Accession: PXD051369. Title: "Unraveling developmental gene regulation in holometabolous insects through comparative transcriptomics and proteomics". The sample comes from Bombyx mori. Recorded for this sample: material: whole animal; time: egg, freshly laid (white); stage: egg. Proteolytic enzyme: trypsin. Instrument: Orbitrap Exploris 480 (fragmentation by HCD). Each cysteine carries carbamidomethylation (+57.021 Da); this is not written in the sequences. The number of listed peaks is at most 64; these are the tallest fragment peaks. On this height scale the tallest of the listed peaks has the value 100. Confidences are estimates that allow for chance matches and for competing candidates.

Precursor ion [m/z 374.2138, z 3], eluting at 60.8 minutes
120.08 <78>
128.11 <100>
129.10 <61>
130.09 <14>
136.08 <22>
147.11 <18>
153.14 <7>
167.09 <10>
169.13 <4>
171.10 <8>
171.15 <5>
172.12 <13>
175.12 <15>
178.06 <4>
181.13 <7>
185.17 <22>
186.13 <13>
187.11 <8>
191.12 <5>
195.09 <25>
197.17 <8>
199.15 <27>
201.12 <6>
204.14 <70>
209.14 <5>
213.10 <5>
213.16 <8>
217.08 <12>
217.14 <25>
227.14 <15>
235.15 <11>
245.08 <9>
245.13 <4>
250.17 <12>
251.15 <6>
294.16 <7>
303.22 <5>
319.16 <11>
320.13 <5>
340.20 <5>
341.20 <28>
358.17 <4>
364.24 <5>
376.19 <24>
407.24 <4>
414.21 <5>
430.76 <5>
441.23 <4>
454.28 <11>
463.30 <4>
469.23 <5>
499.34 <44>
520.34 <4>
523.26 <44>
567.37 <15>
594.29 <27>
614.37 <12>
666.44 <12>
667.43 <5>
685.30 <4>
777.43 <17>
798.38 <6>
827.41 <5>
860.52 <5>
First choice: MLVYDPVKR, confident
Formula: C51H85N13O13S
Matched intensity: 16%
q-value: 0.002
Protein: Bm cdc2 (693060, O17507)
Position in protein: 267-275
Species: Bombyx mori
Measured neutral mass: 1119.620 Da
Annotation: 499.34 y4, 217.14 a2, 136.08 immonium Y, 777.43 y6, 175.12 y1, 250.17 y4 2+, 614.37 y5, 303.22 y2, 245.13 b2
Likely interfering peptide: KLDEFGHVLLHGK (4+), giving 147.11 y1, 204.14 y2, 341.20 y3, 454.28 y4, 567.37 y5, 666.44 y6, 827.41 b7, 860.52 y8